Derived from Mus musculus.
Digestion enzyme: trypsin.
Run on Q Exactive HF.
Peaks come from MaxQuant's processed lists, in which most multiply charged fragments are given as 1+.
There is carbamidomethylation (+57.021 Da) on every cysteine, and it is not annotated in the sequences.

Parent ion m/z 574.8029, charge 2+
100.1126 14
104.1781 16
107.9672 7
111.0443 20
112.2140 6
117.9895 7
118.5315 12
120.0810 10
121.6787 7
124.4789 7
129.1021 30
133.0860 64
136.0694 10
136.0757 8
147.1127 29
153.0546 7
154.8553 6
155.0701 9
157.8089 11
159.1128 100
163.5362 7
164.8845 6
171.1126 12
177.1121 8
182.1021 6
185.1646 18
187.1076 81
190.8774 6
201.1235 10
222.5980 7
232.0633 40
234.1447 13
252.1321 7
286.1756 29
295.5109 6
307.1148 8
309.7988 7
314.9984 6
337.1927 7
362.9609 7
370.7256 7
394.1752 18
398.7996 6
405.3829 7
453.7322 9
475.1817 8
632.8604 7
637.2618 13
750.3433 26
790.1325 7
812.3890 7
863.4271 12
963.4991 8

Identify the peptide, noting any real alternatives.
{"SVVLLNECSK": "99%"}

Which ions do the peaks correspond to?
y1 (147.11), y2 (234.14), y3 (394.18), y5 (637.26), y6 (750.34), y7 (863.43), b2 (187.11), b3 (286.18), y1-H2O (129.10), a2 (159.11)

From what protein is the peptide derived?
FAST kinase domain-containing protein 2, mitochondrial (Fastkd2, Q922E6), residues 345 to 354.

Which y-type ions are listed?
y1, y2, y3, y5, y6 and y7.

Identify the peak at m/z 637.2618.
m/z 637.2618, ion y5, the last 5 residues (NECSK), charge 1+.

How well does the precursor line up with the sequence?
Taking 574.8026 as the calculated m/z, the error equals +0.5 ppm.